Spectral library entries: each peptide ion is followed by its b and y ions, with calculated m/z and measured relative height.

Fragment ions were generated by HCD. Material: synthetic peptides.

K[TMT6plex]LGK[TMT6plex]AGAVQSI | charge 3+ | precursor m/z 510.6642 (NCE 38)
BEGIN PEAKS
132.102 120 <y1+>
219.134 190 <y2+>
264.689 10 <b3++>
347.193 20 <y3+>
443.318 90 <b4++>
471.349 20 <b2+>
478.836 60 <b5++>
507.347 210 <b6++>
528.371 60 <b3+>
542.866 1000 <b7++>
592.400 500 <b8++>
656.429 320 <b9++>
699.945 40 <b10++>
END PEAKS

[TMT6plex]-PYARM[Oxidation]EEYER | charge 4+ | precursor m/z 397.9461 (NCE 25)
BEGIN PEAKS
175.119 230 <y1+>
234.116 30 <y3++>
304.162 260 <y2+>
359.216 30 <b4++>
432.734 30 <b5++>
467.225 620 <y3+>
490.286 20 <b2+>
497.255 190 <b6++>
514.727 60 <y7++>
550.245 1000 <y8++>
561.776 190 <b7++>
596.267 100 <y4+>
643.308 30 <b8++>
725.310 30 <y5+>
872.345 20 <y6+>
END PEAKS

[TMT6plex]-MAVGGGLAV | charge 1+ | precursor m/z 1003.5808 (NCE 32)
BEGIN PEAKS
189.123 20 <y2+>
361.211 500 <b1+>
432.248 1000 <b2+>
473.272 10 <y6+>
531.316 770 <b3+>
572.340 20 <y7+>
588.338 300 <b4+>
643.377 20 <y8+>
645.359 210 <b5+>
702.381 510 <b6+>
815.465 510 <b7+>
886.502 330 <b8+>
END PEAKS

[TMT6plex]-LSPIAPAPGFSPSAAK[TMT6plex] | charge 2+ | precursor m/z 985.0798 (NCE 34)
BEGIN PEAKS
343.254 450 <b1+>
376.276 310 <y1+>
430.286 750 <b2+>
447.313 180 <y2+>
518.350 90 <y3+>
527.339 40 <b3+>
545.808 250 <y9++>
581.327 20 <y10++>
605.382 20 <y4+>
629.853 110 <y11++>
640.423 560 <b4+>
665.372 80 <y12++>
702.435 500 <y5+>
711.460 1000 <b5+>
770.440 70 <y14++>
789.467 230 <y6+>
808.513 50 <b6+>
813.956 40 <y15++>
879.550 320 <b7+>
936.535 60 <y7+>
993.557 50 <y8+>
1033.624 20 <b9+>
1090.609 750 <y9+>
1161.646 90 <y10+>
1180.693 50 <b10+>
1258.699 720 <y11+>
1267.725 60 <b11+>
1329.736 200 <y12+>
1442.820 10 <y13+>
1451.810 10 <b13+>
1522.847 20 <b14+>
1539.873 130 <y14+>
1593.884 10 <b15+>
1626.905 60 <y15+>
END PEAKS

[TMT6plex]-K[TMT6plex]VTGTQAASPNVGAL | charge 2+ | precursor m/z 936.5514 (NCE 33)
BEGIN PEAKS
132.102 20 <y1+>
203.139 30 <y2+>
260.160 20 <y3+>
359.229 50 <y4+>
570.325 330 <y6+>
572.858 330 <b7++>
587.428 100 <b1+>
608.377 550 <b8++>
651.893 1000 <b9++>
657.357 50 <y7+>
686.497 70 <b2+>
700.419 30 <b10++>
757.441 580 <b11++>
787.544 50 <b3+>
806.975 280 <b12++>
835.486 170 <b13++>
844.566 20 <b4+>
871.004 80 <b14++>
945.613 50 <b5+>
1073.672 90 <b6+>
1144.709 140 <b7+>
1215.746 200 <b8+>
1302.778 280 <b9+>
1513.874 10 <b11+>
END PEAKS

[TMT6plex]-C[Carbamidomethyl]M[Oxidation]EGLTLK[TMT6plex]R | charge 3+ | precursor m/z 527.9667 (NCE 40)
BEGIN PEAKS
175.119 1000 <y1+>
266.692 60 <y2++>
323.234 100 <y3++>
373.758 80 <y4++>
390.201 320 <b1+>
430.300 20 <y5++>
458.811 700 <y6++>
523.332 160 <y7++>
532.377 40 <y2+>
537.236 60 <b2+>
645.461 20 <y3+>
666.279 40 <b3+>
704.391 40 <b8++>
723.300 140 <b4+>
746.509 80 <y4+>
836.384 40 <b5+>
859.593 20 <y5+>
916.614 80 <y6+>
1045.657 40 <y7+>
END PEAKS

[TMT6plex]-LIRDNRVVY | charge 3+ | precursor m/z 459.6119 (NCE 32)
BEGIN PEAKS
182.081 794 <y1+>
281.150 176 <y2+>
306.723 265 <b3++>
343.254 471 <b1+>
364.237 1000 <b4++>
421.258 176 <b5++>
456.338 324 <b2+>
499.309 176 <b6++>
517.791 176 <y8++>
536.319 59 <y4+>
548.843 59 <b7++>
598.377 29 <b8++>
650.362 736 <y5+>
727.466 29 <b4+>
765.389 265 <y6+>
841.509 59 <b5+>
END PEAKS

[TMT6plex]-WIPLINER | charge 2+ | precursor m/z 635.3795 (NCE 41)
BEGIN PEAKS
175.119 550 <y1+>
304.162 60 <y2+>
371.216 10 <y6++>
416.250 1000 <b1+>
418.204 70 <y3+>
529.334 880 <b2+>
531.289 60 <y4+>
644.373 50 <y5+>
739.470 420 <b4+>
741.425 830 <y6+>
852.555 80 <b5+>
854.509 250 <y7+>
966.597 30 <b6+>
END PEAKS